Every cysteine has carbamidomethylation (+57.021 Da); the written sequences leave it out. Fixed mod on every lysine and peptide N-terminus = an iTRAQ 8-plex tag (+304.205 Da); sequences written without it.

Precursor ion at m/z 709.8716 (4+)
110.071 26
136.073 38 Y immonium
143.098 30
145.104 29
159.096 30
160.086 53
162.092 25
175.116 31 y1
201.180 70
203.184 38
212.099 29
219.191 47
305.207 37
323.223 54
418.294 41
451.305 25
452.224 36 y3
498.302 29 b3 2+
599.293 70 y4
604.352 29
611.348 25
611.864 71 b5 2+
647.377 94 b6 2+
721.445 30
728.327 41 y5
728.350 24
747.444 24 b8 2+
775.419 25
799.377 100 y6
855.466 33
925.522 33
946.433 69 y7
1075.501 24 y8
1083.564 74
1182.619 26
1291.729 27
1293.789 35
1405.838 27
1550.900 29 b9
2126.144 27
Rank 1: KEELNAISGPNEFAEFYNR
Estimated probability: 99%
Competing matches: none found
Explained intensity: 41%; Bond coverage: 12 of 18; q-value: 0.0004; Protein match: Splicing factor 3A subunit 3 (Sf3a3, Q9D554); Protein's organism: Mus musculus; Precursor neutral mass: 2835.457 Da

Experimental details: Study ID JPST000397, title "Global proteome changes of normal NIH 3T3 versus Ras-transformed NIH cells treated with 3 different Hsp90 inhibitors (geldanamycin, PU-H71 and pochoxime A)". Organism: Mus musculus. The sample: material: cultured fibroblast cells; time: 24 h treatment; medium: DMEM with 10% fetal bovine serum; mixed in run: normal NIH-3T3 and Ras-transformed NIH-3T3 cells treated with vehicle (DMSO), geldanamycin, PU-H71 or pochoxime A. Proteins were cut into peptides with trypsin. MS used: TripleTOF 5600.